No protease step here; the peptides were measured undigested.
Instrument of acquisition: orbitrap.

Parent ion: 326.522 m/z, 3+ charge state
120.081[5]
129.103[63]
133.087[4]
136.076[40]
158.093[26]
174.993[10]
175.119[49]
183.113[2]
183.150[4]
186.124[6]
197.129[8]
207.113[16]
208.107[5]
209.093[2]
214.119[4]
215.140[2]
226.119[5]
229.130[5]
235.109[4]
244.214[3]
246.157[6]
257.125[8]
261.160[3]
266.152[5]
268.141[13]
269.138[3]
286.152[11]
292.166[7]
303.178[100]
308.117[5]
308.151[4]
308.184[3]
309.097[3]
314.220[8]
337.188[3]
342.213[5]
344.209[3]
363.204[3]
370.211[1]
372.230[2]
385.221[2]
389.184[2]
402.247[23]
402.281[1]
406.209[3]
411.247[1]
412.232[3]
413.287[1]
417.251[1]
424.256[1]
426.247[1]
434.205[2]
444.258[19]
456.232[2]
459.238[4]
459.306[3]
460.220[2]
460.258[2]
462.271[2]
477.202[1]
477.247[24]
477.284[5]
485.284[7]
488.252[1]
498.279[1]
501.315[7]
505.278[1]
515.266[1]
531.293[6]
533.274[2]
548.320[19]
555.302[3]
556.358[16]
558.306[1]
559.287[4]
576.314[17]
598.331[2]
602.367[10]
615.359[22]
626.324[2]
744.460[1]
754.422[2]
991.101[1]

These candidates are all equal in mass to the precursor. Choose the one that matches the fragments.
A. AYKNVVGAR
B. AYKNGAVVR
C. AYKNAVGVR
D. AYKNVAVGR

A, peptide AYKNVVGAR. Matched b and y ions stand at 12 for A, 8 for B, 8 for C and 10 for D.

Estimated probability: 99%
Fragment matches: 175.119 is y1, 246.157 is y2, 303.178 is y3, 402.247 is y4, 501.315 is y5, 615.359 is y6, 308.184 is y6^2, 372.230 is y7^2, 235.109 is b2, 363.204 is b3, 477.247 is b4, 576.314 is b5, 158.093 is y1-NH3, 229.130 is y2-NH3, 286.152 is y3-NH3, 385.221 is y4-NH3, 598.331 is y6-NH3, 459.238 is b4-H2O, 460.220 is b4-NH3, 558.306 is b5-H2O, 559.287 is b5-NH3, 207.113 is a2, 548.320 is a5, 186.124 is int. NV-CO, 214.119 is int. NV, 292.166 is int. YK, 342.213 is int. KNV, 370.211 is int. NVVG, 406.209 is int. YKN, 505.278 is int. YKNV, 136.076 is imm(Y)